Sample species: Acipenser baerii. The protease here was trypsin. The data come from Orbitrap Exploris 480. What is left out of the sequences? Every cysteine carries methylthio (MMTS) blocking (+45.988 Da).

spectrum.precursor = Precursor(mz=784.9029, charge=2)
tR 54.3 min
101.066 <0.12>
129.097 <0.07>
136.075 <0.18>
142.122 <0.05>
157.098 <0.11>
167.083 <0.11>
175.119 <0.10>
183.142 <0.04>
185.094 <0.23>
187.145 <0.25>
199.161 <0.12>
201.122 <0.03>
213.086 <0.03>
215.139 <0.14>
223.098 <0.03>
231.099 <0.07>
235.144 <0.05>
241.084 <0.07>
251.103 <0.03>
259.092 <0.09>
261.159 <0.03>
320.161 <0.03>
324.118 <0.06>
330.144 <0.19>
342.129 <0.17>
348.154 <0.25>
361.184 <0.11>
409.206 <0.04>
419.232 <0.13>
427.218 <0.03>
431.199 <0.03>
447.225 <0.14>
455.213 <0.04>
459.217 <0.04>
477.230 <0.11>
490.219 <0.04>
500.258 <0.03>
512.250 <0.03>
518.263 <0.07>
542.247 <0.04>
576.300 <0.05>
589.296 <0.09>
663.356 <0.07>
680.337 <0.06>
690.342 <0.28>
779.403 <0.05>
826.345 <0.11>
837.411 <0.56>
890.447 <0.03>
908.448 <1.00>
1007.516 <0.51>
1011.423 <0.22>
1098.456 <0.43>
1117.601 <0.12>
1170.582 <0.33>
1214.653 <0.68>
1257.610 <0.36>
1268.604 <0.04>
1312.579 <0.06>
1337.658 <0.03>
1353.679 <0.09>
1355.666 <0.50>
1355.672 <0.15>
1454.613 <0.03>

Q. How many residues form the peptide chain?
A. The peptide is 14 residues long.

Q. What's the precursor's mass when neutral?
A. Result 1567.791 Da; calc: (m/z − 1.00728) × 2.

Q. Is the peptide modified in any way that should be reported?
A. None.

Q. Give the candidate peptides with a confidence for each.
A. ITPSYVAFTVEGER (secure, 99%)

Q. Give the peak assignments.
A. 908.448 = y8; 837.411 = y7; 1007.516 = y9; 1257.610 = y11; 1170.582 = y10; 690.342 = y6; 187.145 = a2; 348.154 = int. PSY; 330.144 = int. PSY-H2O; 136.075 = immonium Y; 215.139 = b2; 447.225 = int. PSYV; 419.232 = int. VAFT; 361.184 = y3; 175.119 = y1; 589.296 = y5; 518.263 = int. PSYVA; 320.161 = int. AFT; 201.122 = int. TV; 251.103 = int. SY
Looks chimeric with: LIQPPIQVYGVEGR (2+, m/z 784.94): 680.337 = y6; 779.403 = y7; 1117.601 = y10; 1214.653 = y11